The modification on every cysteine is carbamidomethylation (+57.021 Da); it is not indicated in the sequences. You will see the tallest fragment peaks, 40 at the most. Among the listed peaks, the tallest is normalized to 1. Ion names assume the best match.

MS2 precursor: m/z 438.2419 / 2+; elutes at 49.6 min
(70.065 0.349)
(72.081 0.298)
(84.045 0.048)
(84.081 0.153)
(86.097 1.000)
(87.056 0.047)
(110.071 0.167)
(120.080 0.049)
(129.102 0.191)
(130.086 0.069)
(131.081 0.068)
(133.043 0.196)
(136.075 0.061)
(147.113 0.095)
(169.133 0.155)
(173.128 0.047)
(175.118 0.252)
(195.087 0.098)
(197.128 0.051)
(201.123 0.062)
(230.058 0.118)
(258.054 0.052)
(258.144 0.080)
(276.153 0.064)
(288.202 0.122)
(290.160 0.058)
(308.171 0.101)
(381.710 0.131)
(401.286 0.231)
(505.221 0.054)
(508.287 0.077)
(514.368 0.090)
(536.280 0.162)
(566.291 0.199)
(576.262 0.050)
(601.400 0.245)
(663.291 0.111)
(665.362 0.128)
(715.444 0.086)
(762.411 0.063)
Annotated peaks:
175.118 y1+
288.202 y2+
401.286 y3+
514.368 y4+
601.400 y5+
715.444 y6+
258.054 b2-NH3+
133.043 a1+
173.128 int SL-CO
201.123 int SL
86.097 L/I immonium
87.056 N immonium
Matches: {"CNSLLLR": 0.99}
Calculated mass: 874.4695 Da
Error: -0.3 ppm
Share of listed intensity explained: 43%
Cleavages seen: 6 of 6
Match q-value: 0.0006

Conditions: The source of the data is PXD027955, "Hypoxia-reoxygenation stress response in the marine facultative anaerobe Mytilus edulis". Species: Mytilus edulis. Recorded for this sample: material: digestive gland mitochondria; extract: phosphoprotein enrichment; treatment: normoxic control. Protease for the digest: trypsin. Note that the instrument was Q Exactive.